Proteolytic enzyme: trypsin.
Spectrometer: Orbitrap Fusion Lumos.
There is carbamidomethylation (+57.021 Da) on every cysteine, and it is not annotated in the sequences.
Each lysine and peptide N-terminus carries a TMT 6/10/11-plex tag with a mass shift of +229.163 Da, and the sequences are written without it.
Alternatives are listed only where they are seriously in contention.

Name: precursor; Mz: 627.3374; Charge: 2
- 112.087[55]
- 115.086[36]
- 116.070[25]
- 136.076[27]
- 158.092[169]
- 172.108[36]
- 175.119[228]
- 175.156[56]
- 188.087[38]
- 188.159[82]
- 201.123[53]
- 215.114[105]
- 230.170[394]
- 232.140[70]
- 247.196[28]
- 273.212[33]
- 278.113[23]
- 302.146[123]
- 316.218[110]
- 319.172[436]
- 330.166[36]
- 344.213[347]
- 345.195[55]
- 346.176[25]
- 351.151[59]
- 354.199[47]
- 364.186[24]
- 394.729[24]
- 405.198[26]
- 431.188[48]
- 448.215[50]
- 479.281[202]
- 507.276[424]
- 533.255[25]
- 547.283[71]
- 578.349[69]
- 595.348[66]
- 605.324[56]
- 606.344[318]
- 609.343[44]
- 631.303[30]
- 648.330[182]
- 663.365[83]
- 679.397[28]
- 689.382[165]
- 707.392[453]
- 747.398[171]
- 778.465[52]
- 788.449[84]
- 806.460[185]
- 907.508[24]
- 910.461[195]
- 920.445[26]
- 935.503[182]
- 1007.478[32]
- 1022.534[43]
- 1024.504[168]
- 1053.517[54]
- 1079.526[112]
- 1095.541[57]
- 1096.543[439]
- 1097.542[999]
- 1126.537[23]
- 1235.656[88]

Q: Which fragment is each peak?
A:
175.119	y1 +R
232.140	y2 +G
319.172	y3 +S
448.215	y4 +E
547.283	y5 +V
648.330	y6 +T
747.398	y7 +V
910.461	y8 +Y
344.213	b1 +N
507.276	b2 +Y
606.344	b3 +V
707.392	b4 +T
806.460	b5 +V
935.503	b6 +E
1022.534	b7 +S
158.092	y1-17
215.114	y2-17
302.146	y3-17
431.188	y4-17
631.303	y6-17
689.382	b4-18
788.449	b5-18
316.218	a1
479.281	a2
578.349	a3
679.397	a4
778.465	a5
907.508	a6
201.123	internal-VT
330.166	internal-TVE
346.176	internal-YVT-18
364.186	internal-YVT
112.087	Imm-R-17
136.076	Imm-Y
230.170	tag ion

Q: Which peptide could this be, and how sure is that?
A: NYVTVESGR
Assignment confidence: 99%

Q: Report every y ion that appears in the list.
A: y1, y2, y3, y4, y5, y6, y7 and y8.

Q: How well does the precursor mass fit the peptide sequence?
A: theoretical_mz=627.3380; error=-1.0 ppm.